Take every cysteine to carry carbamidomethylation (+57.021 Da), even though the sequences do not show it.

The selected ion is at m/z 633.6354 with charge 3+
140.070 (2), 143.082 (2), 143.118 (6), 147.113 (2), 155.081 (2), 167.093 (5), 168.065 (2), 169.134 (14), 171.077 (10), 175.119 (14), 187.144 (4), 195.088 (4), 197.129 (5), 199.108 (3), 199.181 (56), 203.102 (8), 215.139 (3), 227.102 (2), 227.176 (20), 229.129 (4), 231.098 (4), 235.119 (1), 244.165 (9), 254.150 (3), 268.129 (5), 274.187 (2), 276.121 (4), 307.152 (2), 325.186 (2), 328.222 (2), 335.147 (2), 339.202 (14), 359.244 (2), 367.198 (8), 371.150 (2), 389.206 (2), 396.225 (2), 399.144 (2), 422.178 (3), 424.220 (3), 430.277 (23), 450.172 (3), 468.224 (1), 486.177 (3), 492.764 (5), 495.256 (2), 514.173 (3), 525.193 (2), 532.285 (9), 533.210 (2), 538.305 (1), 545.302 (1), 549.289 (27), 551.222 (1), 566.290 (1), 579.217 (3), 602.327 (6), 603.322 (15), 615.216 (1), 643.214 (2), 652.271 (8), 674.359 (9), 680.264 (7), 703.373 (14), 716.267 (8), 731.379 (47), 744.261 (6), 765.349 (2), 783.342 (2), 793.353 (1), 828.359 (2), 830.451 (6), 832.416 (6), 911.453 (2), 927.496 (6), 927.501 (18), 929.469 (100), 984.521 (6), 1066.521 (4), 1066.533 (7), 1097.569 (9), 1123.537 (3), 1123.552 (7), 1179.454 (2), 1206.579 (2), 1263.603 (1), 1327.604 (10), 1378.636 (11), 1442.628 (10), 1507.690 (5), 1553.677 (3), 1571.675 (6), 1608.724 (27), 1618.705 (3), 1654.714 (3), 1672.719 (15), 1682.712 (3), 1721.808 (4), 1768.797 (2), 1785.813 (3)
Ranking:
- ILTEDGM(+15.99)GHPETGDAIAR 99%
PTMs: oxidation on M7
Formula: C78H127N23O30S
From protein: Farnesyl pyrophosphate synthase (FDPS, A0A8C0PL88)
Observed mass: 1897.884 Da
Fragment ions: 929.469 = y9, 199.181 = a2, 1608.724 = y16-CH4SO, 430.277 = y4, 227.176 = b2, 1672.719 = y16, 175.119 = y1, 703.373 = y7, 1378.636 = y14-CH4SO, 1327.604 = y13, 1442.628 = y14, 203.102 = int(TE-CO), 1066.533 = y10, 1123.552 = y11, 1571.675 = y15, 602.327 = y6, 832.416 = y8, 197.129 = int(LT-H2O), 167.093 = int(GH-CO), 195.088 = int(GH), 231.098 = int(TE), 1721.808 = y17-CH4SO, 229.129 = y2-NH3, 187.144 = int(LT-CO), 1654.714 = y16-H2O, 215.139 = int(LT), 1785.813 = y17, 199.108 = int(PE-CO), 1553.677 = y15-H2O, 828.359 = y16-NH3++, 227.102 = int(PE), 328.222 = b3, 1768.797 = y17-NH3, 399.144 = int(GM(+15.99)GH), 911.453 = y9-H2O, 1206.579 = y12-CH4SO, 359.244 = y3, 545.302 = y5, 1263.603 = y13-CH4SO, 235.119 = int(HP)

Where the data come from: The sample comes from Canis lupus familiaris. Conditioned DMEM low glucose collected 48 h after infection (MOI 0.5) or mock; DTT/iodoacetamide, TCA/deoxycholate precipitation, trypsin digestion; EASY-nLC 1200 2 h gradient, Q Exactive Plus DDA top12; spectral counting. Recorded for this sample: material: secretome (conditioned medium) of adipose-derived mesenchymal stem cells; medium: DMEM low glucose. The protease here was trypsin. For these measurements the instrument was Q Exactive Plus.